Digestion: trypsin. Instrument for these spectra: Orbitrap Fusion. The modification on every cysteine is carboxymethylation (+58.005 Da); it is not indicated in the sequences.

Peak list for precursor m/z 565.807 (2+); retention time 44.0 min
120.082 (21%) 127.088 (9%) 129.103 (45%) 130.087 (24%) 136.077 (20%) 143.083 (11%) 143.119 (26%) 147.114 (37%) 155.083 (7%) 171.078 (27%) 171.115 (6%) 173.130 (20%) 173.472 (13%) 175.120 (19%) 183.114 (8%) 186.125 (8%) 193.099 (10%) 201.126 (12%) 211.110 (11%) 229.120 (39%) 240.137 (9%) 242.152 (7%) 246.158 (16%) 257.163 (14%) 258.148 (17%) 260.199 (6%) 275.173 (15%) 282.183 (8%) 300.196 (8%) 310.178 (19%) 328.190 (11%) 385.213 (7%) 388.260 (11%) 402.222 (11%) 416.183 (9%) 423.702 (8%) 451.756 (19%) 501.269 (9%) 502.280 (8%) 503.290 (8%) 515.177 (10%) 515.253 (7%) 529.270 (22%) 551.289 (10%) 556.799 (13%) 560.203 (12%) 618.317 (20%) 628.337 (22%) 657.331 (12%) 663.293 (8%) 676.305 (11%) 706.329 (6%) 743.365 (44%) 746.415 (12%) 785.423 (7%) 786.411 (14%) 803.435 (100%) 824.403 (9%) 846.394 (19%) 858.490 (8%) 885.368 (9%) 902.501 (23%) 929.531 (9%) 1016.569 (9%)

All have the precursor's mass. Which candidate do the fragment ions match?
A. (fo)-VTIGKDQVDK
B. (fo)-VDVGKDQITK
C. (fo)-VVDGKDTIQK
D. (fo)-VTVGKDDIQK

Answer: D, (fo)-VTVGKDDIQK. Ion matches (b and y): 5 for A, 2 for B, 5 for C and 16 for D.

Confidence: 0.90
Explained peaks: 129.103 (y1-H2O), 130.087 (y1-NH3), 147.114 (y1), 186.125 (int. GK), 201.126 (a2), 211.110 (b2-H2O), 229.120 (b2), 242.152 (int. IQ), 257.163 (y2-H2O), 258.148 (y2-NH3), 275.173 (y2), 300.196 (a3), 310.178 (b3-H2O), 328.190 (b3), 385.213 (b4), 388.260 (y3), 402.222 (y7++), 416.183 (int. GKDD), 451.756 (y8++), 502.280 (y9++), 503.290 (y4), 618.317 (y5), 628.337 (b6), 743.365 (b7), 746.415 (y6), 785.423 (y7-H2O), 786.411 (y7-NH3), 803.435 (y7), 902.501 (y8)